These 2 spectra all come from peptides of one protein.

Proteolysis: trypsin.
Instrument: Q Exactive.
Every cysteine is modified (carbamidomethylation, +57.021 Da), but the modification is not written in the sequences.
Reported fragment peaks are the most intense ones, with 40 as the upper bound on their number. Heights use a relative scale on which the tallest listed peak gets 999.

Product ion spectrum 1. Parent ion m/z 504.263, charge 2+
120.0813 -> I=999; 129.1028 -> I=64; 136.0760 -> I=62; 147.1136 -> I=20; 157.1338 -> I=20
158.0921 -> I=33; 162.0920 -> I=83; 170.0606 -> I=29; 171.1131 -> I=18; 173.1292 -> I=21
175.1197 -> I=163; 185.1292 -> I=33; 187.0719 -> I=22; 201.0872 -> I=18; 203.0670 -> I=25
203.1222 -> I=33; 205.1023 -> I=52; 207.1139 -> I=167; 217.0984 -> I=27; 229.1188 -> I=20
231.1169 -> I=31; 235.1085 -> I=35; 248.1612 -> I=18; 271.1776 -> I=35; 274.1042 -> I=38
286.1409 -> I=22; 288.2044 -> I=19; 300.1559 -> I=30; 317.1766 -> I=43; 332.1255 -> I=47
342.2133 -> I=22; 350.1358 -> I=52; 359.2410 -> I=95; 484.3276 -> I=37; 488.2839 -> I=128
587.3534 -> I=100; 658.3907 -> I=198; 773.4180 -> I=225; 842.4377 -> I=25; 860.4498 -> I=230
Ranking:
* FSDAVEAIR [high, 99%]
Identified fragments: [(120.0813, "imm(F)"), (157.1338, "int AI-CO"), (158.0921, "y1-NH3"), (171.1131, "int AV"), (175.1197, "y1"), (185.1292, "int AI"), (187.0719, "int DA"), (201.0872, "int EA"), (203.0670, "int SD"), (207.1139, "a2"), (217.0984, "b2-H2O"), (229.1188, "int VE"), (235.1085, "b2"), (271.1776, "y2-NH3"), (274.1042, "int SDA"), (286.1409, "int DAV"), (288.2044, "y2"), (300.1559, "int AVE"), (332.1255, "b3-H2O"), (342.2133, "y3-NH3"), (350.1358, "b3"), (359.2410, "y3"), (488.2839, "y4"), (587.3534, "y5"), (658.3907, "y6"), (773.4180, "y7"), (842.4377, "y8-H2O"), (860.4498, "y8")]

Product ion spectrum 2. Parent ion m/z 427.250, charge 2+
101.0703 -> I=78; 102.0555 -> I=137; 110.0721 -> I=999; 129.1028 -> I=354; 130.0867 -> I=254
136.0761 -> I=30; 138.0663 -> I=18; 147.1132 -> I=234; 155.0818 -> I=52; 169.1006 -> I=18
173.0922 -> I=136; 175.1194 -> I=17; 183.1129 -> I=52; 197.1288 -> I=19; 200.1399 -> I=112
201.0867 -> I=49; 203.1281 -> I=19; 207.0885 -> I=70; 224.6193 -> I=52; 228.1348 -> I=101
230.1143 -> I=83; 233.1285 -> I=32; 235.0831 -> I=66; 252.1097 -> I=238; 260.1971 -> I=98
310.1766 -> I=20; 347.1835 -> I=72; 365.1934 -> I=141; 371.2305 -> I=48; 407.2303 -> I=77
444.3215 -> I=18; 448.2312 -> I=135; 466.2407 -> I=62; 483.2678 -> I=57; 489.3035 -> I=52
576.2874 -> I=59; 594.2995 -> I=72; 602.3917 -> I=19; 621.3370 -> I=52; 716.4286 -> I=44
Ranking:
* HNITQIK [high, 99%]
Identified fragments: [(101.0703, "imm(Q)"), (110.0721, "imm(H)"), (129.1028, "y1-H2O"), (130.0867, "y1-NH3"), (147.1132, "y1"), (200.1399, "int NI-CO"), (224.6193, "b4-H2O^2+"), (228.1348, "int NI"), (230.1143, "int TQ"), (235.0831, "b2-NH3"), (252.1097, "b2"), (260.1971, "y2"), (347.1835, "b3-H2O"), (365.1934, "b3"), (371.2305, "y3-NH3"), (448.2312, "b4-H2O"), (466.2407, "b4"), (489.3035, "y4"), (576.2874, "b5-H2O"), (594.2995, "b5"), (602.3917, "y5"), (716.4286, "y6")]

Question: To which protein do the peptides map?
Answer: Alanine racemase (HMPREF9195_02242, A0AA87NPR5, Treponema medium).

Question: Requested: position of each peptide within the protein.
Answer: HNITQIK (18-24), FSDAVEAIR (187-195).

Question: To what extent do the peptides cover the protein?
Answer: They account for 16 of the protein's 377 residues (4%).